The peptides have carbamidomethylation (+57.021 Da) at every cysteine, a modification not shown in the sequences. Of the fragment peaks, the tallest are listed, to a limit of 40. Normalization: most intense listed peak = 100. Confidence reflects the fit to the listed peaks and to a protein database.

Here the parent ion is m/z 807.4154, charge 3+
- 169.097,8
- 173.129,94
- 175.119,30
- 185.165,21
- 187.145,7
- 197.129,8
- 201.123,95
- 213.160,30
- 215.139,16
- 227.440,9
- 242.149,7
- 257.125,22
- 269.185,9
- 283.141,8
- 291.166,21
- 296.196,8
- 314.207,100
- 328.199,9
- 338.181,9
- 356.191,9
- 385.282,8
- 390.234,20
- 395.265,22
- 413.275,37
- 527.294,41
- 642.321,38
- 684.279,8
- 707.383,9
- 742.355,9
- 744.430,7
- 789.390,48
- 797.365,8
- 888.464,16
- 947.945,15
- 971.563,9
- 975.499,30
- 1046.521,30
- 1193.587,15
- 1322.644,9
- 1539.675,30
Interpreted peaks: 291.166: y3+, 390.234: y4+, 527.294: y5+, 642.321: y6+, 789.390: y7+, 888.464: y8+, 975.499: y9+, 1046.521: y10+, 1193.587: y11+, 1322.644: y12+, 1539.675: y14+, 947.945: y19++, 201.123: b2+, 314.207: b3+, 413.275: b4+, 296.196: b3-H2O+, 395.265: b4-H2O+, 173.129: a2+, 385.282: a4+, 185.165: internal-IV-CO, 213.160: internal-IV, 242.149: internal-LGA, 257.125: internal-GAGA
Rank 1: SIIVLGAGAVGCEFASVFN(+0.98)HVGSK (confidence 99%)
Chemical formula: C108H170N28O33S
Monoisotopic mass: 2419.2206 Da
Precursor mass error: +1.6 ppm
Backbone bonds with an ion: 15 of 23
Protein: Dihydrolipoyl dehydrogenase (lpdA, Q1D4M9)
Neutral mass: 2419.224 Da

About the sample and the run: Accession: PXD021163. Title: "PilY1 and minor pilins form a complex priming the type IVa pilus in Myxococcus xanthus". The sample under study is from Myxococcus xanthus DK 1622. Conditions of this sample: strain: DK1622 derivative. Proteolytic enzyme: trypsin. The mass spectrometer was Q Exactive.